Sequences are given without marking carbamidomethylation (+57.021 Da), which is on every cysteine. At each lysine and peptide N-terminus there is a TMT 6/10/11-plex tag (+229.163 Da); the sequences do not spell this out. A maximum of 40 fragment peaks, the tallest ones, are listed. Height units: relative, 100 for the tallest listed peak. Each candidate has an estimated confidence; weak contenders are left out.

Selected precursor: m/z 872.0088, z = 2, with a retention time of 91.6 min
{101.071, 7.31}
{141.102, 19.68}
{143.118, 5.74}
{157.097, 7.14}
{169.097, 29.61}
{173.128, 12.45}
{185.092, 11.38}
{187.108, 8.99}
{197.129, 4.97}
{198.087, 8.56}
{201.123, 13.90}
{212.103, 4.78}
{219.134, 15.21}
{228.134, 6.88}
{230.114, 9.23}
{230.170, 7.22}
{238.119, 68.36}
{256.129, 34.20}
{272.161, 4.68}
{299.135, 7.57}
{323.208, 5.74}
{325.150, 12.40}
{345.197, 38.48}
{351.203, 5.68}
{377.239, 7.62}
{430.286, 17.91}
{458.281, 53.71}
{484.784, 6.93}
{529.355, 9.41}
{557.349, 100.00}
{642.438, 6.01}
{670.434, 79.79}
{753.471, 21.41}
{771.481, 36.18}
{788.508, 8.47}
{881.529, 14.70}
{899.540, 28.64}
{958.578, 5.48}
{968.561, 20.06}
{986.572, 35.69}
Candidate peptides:
  DIVLTQSPASLAVSL | near certain
Explained intensity: 88%
Neutral mass: 1742.003 Da
Residues the ladder does not order: P8-V13, S14-L15
Peak identities: 101.071 [imm(Q)]; 141.102 [internal PA-CO]; 157.097 [internal SP-CO]; 169.097 [internal PA]; 185.092 [internal SP]; 187.108 [internal VS]; 201.123 [y2-H2O]; 212.103 [internal TQ-H2O]; 219.134 [y2]; 230.114 [internal TQ]; 230.170 [cleaved tag]; 238.119 [internal SPA-H2O]; 256.129 [internal SPA]; 272.161 [internal ASL]; 345.197 [b1]; 430.286 [a2]; 458.281 [b2]; 529.355 [a3]; 557.349 [b3]; 642.438 [a4]; 670.434 [b4]; 753.471 [b5-H2O]; 771.481 [b5]; 881.529 [b6-H2O]; 899.540 [b6]; 958.578 [a7]; 968.561 [b7-H2O]; 986.572 [b7]

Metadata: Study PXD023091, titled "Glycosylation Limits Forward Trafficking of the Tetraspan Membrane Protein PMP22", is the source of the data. Derived from Homo sapiens. Sample conditions: strain: HEK293; material: cell lysate; treatment: anti-myc co-immunoprecipitation (PMP22 bait); extract: anti-myc immunoprecipitate; method: TMT 6-plex, MudPIT LC-MS/MS. The peptides come from proteins digested with trypsin. The fragments were produced by HCD.